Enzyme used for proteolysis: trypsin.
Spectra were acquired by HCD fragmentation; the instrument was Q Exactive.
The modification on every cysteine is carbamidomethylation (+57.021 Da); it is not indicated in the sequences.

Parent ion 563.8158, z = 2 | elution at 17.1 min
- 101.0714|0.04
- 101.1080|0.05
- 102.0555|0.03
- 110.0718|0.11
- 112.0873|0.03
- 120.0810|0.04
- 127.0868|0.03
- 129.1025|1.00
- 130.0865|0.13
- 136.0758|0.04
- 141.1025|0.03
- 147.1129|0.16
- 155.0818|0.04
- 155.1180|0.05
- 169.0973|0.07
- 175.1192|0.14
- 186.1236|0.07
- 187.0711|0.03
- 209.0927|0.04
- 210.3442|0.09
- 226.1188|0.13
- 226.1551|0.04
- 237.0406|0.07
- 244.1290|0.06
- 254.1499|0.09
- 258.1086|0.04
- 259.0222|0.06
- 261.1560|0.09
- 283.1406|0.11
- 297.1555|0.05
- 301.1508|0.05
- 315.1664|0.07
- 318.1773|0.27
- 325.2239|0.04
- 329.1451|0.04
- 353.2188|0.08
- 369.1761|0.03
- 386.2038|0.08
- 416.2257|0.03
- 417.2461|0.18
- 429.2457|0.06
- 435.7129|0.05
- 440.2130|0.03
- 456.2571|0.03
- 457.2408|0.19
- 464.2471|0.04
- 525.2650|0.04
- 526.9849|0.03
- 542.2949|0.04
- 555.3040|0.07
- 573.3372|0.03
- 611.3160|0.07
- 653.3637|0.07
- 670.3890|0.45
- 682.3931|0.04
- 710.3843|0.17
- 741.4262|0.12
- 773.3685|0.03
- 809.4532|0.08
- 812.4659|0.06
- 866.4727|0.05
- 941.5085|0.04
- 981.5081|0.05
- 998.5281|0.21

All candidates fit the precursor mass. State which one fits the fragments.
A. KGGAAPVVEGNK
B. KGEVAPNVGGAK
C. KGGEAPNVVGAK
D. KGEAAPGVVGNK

D, KGEAAPGVVGNK. The number of matched b and y ions is 8 for A, 6 for B, 4 for C and 18 for D.

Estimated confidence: very high
Peak annotations:
147.1129	y1
261.1560	y2
318.1773	y3
417.2461	y4
573.3372	y6
670.3890	y7
741.4262	y8
812.4659	y9
941.5085	y10
998.5281	y11
186.1236	b2
315.1664	b3
386.2038	b4
457.2408	b5
611.3160	b7
710.3843	b8
809.4532	b9
866.4727	b10
129.1025	y1-H2O
130.0865	y1-NH3
244.1290	y2-NH3
301.1508	y3-NH3
653.3637	y7-NH3
981.5081	y11-NH3
169.0973	b2-NH3
297.1555	b3-H2O
369.1761	b4-NH3
440.2130	b5-NH3
101.1080	a1
429.2457	a5
682.3931	a8
555.3040	precursor-NH3²⁺
127.0868	int PG-CO
155.0818	int PG
187.0711	int GE
226.1188	int APG
254.1499	int PGV
258.1086	int GEA
329.1451	int GEAA
353.2188	int PGVV
102.0555	imm. E